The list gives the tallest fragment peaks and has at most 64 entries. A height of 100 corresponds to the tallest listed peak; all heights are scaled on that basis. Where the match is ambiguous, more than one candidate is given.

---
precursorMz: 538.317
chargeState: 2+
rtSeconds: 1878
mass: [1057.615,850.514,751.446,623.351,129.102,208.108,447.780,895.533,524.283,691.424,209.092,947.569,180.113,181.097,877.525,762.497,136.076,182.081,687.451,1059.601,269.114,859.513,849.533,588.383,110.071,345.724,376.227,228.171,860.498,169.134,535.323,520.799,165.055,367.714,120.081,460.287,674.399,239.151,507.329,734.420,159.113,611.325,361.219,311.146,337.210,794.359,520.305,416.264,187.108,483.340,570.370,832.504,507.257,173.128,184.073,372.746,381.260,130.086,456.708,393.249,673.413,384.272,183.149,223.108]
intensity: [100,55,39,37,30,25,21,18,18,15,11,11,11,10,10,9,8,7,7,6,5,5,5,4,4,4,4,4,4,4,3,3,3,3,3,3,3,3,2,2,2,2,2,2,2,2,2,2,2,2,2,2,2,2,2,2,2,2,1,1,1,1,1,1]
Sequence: QPVKVRVSY
Match confidence: 99%
Mods: none; Protein match: Pre-mRNA-processing-splicing factor 8 (PRPF8, Q6P2Q9); Protein's organism: Homo sapiens; Neutral mass: 1074.619 Da
Peak annotations:
850.514: y7
751.446: y6
623.351: y5
208.108: b2-H2O
447.780: b8++
524.283: y4
691.424: b6-NH3
209.092: b2-NH3
947.569: y8
877.525: b8-NH3
136.076: immonium Y
182.081: y1
269.114: y2
345.724: b6-H2O++
376.227: y6++
228.171: int(VK)
535.323: b5-NH3
367.714: y6-NH3++
734.420: y6-NH3
159.113: int(VS-CO)
187.108: int(VS)
483.340: int(VKVR)
832.504: y7-H2O
507.257: y4-NH3
384.272: int(KVR)

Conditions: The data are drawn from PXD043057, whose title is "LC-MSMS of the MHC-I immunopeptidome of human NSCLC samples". The sample under study is from Homo sapiens. The sample: material: lung tumor tissue; clinical group: non-small cell lung carcinoma; extract: MHC class I immunoprecipitation (W6/32), eluted peptides. The workflow contained no protease digestion step. Measured on orbitrap.